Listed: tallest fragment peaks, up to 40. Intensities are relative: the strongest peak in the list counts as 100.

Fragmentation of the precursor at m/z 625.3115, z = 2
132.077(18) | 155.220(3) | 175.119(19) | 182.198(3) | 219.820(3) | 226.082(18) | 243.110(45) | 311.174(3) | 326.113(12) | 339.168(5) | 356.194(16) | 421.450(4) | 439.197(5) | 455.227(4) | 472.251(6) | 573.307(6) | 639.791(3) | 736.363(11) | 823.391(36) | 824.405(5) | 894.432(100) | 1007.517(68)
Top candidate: NQIASYTPAER, 0.99
PTMs: none | Elemental formula: C53H84N16O19 | Monoisotopic mass: 1248.6099 Da | Share of listed intensity explained: 83% | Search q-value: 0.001 | From protein: Elongation factor 1-beta' (LOC113507643, A0A7E5WZM8) | Protein positions: 57-67 | Protein's organism: Trichoplusia ni | Termini: one end was not made by the enzyme
Peak assignments: y1 at 175.119, b2-NH3 at 226.082, b2 at 243.110, b3-NH3 at 339.168, b3 at 356.194, y4-NH3 at 455.227, y4 at 472.251, y6 at 736.363, y7 at 823.391, y8 at 894.432, y9 at 1007.517

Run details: Species in the dataset: Spodoptera frugiperda and Trichoplusia ni. Recorded for this sample: strain: High Five; material: cells; extract: tryptic peptides, high pH reversed-phase prefractionated; method: MaxQuant Andromeda peak list, HCD FTMS. Digestion protease: trypsin. These are deconvoluted peaks, so an ion of higher charge, the precursor included, can appear at its 1+ m/z.